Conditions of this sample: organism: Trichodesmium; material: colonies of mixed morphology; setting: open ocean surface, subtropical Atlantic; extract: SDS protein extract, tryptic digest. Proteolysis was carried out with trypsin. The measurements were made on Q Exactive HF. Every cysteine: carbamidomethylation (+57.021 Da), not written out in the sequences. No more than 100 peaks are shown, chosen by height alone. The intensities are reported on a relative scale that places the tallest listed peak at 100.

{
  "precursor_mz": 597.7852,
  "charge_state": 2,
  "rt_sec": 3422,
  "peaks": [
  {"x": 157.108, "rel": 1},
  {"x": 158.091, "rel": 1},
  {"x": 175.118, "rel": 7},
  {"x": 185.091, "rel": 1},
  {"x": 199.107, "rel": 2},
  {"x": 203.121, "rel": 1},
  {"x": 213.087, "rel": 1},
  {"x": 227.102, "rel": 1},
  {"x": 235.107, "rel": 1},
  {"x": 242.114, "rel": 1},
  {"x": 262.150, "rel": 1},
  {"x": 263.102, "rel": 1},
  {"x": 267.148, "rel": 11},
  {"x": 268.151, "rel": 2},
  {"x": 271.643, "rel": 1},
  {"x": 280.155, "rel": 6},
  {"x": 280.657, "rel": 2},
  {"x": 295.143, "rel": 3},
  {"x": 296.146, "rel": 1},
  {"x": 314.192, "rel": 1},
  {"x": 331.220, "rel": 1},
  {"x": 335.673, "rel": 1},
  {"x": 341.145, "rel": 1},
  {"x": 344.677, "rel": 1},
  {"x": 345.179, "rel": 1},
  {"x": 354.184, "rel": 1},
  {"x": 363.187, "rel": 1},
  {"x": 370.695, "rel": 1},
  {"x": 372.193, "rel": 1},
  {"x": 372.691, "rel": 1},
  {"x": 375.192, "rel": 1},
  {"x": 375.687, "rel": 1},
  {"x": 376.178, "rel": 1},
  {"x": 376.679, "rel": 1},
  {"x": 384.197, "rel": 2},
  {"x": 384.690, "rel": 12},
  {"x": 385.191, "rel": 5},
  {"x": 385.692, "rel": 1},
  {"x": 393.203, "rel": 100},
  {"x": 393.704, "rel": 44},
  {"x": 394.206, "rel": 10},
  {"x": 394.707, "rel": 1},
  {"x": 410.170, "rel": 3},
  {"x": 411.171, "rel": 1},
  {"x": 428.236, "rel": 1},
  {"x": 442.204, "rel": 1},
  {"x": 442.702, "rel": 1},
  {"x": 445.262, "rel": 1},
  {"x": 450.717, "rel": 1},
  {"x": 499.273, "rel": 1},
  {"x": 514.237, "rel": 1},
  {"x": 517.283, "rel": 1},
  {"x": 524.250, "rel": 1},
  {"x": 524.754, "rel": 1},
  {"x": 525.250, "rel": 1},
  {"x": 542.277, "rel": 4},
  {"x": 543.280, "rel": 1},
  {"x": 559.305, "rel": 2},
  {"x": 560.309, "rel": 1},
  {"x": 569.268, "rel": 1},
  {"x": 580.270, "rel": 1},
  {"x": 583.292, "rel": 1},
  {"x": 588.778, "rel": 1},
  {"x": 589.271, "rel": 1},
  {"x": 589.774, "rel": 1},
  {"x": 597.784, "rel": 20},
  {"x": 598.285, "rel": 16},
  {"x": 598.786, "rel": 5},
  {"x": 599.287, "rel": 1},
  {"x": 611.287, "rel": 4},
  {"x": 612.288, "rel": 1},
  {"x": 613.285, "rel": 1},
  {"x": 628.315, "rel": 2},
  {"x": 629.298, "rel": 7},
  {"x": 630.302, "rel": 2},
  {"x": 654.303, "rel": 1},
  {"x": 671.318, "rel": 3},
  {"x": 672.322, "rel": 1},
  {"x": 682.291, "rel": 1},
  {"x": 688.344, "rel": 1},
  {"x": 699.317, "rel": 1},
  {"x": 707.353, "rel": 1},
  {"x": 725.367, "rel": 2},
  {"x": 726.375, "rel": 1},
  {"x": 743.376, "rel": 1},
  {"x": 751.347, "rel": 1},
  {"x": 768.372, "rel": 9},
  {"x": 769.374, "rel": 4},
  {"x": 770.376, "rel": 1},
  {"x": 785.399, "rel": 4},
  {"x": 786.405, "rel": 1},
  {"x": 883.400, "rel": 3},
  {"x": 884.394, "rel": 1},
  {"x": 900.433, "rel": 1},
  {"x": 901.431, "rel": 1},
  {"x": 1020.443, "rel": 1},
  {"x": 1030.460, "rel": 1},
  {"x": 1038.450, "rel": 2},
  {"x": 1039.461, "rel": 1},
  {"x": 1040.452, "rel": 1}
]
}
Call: FFDPENNRR (0.95)
Molecular formula: C52H75N17O16
Theoretical neutral mass: 1193.5578 Da
Matched intensity: 90%
Observed mass: 1193.556 Da
Assignments: 157.11 is y1-H2O, 158.09 is y1-NH3, 175.12 is y1, 185.09 is int(DP-CO), 199.11 is int(PE-CO), 213.09 is int(DP), 227.10 is int(PE), 235.11 is int(FD-CO), 263.10 is int(FD), 267.15 is a2, 268.15 is a2 iso1, 271.64 is y4-NH3++, 280.16 is y4++, 280.66 is y4++ iso1, 295.14 is b2, 296.15 is b2 iso1, 314.19 is y2-NH3, 331.22 is y2, 335.67 is y5-H2O++, 341.15 is int(PEN), 344.68 is y5++, 345.18 is y5++ iso1, 384.20 is y6-H2O++, 384.69 is y6-NH3++, 385.19 is int(NNR), 393.20 is y6++, 393.70 is y6++ iso1, 394.21 is y6++ iso2, 394.71 is y6++ iso3, 410.17 is b3, 411.17 is b3 iso1, 428.24 is y3-NH3, 442.20 is y7-NH3++, 442.70 is y7-NH3++ iso1, 445.26 is y3, 450.72 is y7++, 514.24 is int(ENNR), 524.25 is y8++, 524.75 is y8++ iso1, 542.28 is y4-NH3, 543.28 is y4-NH3 iso1, 559.31 is y4, 560.31 is y4 iso1, 588.78 is precursor-H2O++, 589.27 is precursor-NH3++, 589.77 is precursor-NH3++ iso1, 597.78 is precursor++, 598.29 is precursor++ iso1, 598.79 is precursor++ iso2, 599.29 is precursor++ iso3, 611.29 is int(PENNR), 612.29 is int(PENNR) iso1, 613.29 is int(PENNR) iso2, 671.32 is y5-NH3, 672.32 is y5-NH3 iso1, 688.34 is y5, 768.37 is y6-NH3, 769.37 is y6-NH3 iso1, 770.38 is y6-NH3 iso2, 785.40 is y6, 786.41 is y6 iso1, 883.40 is y7-NH3, 900.43 is y7, 901.43 is y7 iso1, 1020.44 is b8, 1030.46 is y8-NH3